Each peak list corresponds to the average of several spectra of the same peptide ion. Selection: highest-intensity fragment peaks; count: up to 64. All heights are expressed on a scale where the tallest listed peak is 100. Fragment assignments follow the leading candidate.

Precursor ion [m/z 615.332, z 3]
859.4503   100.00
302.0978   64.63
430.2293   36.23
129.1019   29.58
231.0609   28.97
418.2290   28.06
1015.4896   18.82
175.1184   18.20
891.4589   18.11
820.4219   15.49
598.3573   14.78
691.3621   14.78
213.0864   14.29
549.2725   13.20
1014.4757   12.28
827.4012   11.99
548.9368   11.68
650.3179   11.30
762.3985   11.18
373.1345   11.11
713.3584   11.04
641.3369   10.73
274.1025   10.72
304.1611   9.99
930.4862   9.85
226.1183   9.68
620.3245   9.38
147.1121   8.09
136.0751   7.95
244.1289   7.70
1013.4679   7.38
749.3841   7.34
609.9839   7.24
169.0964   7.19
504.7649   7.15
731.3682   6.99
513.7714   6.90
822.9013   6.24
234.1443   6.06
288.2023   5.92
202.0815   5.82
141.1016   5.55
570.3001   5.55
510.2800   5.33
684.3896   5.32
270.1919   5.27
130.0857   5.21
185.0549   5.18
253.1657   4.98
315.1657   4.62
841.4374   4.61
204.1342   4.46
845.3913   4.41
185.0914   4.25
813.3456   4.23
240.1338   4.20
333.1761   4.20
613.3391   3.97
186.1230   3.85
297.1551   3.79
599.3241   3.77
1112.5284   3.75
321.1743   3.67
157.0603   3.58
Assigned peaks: 147.1121 (y1); 234.1443 (y2); 321.1743 (y3); 418.2290 (y4); 549.2725 (y5); 650.3179 (y6); 749.3841 (y7); 820.4219 (y8); 891.4589 (y9); 510.2800 (y10^2); 270.1919 (b2); 129.1019 (y1-H2O); 130.0857 (y1-NH3); 731.3682 (y7-H2O); 253.1657 (b2-NH3)
Best match: IRNGQAANKAAVTMPSSK
Conf.: 99%
Close rivals: n/a
Calculated monoisotopic mass: 1842.9734 Da
Matched intensity: 22%
Protein match: Small ribosomal subunit protein uS8 (rpsH, P0A7W7)
Protein positions: 14-31
Residues whose order the peaks leave open: I1-R2, N3-N8

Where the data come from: The sample comes from Escherichia coli. The experiment used HCD for fragmentation.